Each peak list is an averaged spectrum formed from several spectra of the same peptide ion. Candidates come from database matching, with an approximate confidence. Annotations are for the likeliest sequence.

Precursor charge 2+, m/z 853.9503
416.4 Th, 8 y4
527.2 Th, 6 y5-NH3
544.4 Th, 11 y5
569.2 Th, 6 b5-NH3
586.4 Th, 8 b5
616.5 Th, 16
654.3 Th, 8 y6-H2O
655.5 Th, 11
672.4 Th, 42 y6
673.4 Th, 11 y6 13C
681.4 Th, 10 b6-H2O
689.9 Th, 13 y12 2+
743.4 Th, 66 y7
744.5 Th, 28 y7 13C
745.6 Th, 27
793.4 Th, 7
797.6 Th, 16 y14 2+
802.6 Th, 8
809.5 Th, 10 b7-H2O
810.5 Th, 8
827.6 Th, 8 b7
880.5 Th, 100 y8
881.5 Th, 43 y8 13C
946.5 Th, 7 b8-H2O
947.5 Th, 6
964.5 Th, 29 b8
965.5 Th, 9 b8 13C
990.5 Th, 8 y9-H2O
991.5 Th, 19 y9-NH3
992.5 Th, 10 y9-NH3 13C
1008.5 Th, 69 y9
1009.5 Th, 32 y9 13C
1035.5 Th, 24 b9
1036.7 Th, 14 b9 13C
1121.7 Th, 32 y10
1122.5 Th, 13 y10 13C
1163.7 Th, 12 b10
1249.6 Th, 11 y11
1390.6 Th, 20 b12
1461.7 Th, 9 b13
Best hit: LSQEQLQHAQQVAAR
Certainty: 99%
Close rivals: none close
PTMs: none | Elemental formula: C71H119N25O24 | Explained intensity: 89% | Source protein: Sensory histidine kinase/phosphatase NtrB (glnL, P0AFB5) | Residues the ladder does not order: S2-Q3, A14-R15

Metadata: Species of origin: Escherichia coli. Precursor fragmentation: CID. Fragment masses are of low resolution, good to about 0.5 m/z.